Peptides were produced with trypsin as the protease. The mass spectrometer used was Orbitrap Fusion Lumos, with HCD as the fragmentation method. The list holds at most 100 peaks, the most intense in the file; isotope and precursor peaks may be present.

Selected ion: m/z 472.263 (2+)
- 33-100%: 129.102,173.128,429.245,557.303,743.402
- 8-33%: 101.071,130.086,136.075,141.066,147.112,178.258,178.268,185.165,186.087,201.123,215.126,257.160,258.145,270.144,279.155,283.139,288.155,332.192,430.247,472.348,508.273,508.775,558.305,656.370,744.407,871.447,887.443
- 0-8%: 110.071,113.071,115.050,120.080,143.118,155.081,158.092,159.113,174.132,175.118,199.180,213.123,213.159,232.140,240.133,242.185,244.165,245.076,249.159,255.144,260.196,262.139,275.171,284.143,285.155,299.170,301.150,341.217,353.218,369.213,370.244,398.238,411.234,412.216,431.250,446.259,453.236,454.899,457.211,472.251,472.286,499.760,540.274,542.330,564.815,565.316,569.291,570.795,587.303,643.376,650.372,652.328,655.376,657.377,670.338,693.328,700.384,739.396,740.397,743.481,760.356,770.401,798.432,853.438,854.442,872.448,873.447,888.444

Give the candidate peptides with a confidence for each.
TVSVPVEGR
Match confidence: 99%
Lower-ranked matches: none close

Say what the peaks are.
175.118  y1
232.140  y2
557.303  y5
279.155  y5²⁺
656.370  y6
743.402  y7
201.123  b2
288.155  b3
158.092  y1-NH3
540.274  y5-NH3
270.144  b3-H2O
369.213  b4-H2O
173.128  a2
174.132  a2 13C
558.305  y5 13C
657.377  y6 13C
744.407  y7 13C

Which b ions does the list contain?
b2 and b3.

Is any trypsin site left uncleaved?
Zero.

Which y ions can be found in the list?
y1, y2, y5, y6 and y7.